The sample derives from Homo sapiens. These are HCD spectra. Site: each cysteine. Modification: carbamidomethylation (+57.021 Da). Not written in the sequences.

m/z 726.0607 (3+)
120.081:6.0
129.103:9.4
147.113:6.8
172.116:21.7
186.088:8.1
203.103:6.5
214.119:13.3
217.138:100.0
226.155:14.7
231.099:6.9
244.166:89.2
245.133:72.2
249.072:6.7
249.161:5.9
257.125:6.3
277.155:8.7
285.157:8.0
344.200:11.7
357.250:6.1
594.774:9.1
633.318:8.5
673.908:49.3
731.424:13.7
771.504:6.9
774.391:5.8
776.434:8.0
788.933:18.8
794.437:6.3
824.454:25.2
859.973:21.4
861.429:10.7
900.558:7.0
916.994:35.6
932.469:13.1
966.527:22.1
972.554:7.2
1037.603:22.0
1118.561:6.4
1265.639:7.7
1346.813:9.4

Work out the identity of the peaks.
129.103 y1-18, 147.113 y1, 186.088 internal NA, 214.119 internal VN, 217.138 a2, 226.155 y2-18, 244.166 y2, 245.133 b2, 257.125 internal NAA, 285.157 internal VNA, 344.200 b3, 357.250 y3, 673.908 y12^2, 731.424 y13^2, 771.504 y7, 788.933 y14^2, 824.454 y15^2, 859.973 y16^2, 916.994 y17^2, 966.527 y18^2, 1037.603 y9, 1346.813 y12

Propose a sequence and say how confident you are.
1. MLVNAADDPLVHESLLTIPK 0.99

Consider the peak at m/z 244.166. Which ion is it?
m/z 244.166 represents y2, namely the last 2 residues (PK), charge 1+.

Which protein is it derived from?
Monoacylglycerol lipase ABHD2 (ABHD2, P08910), residues 338 to 357.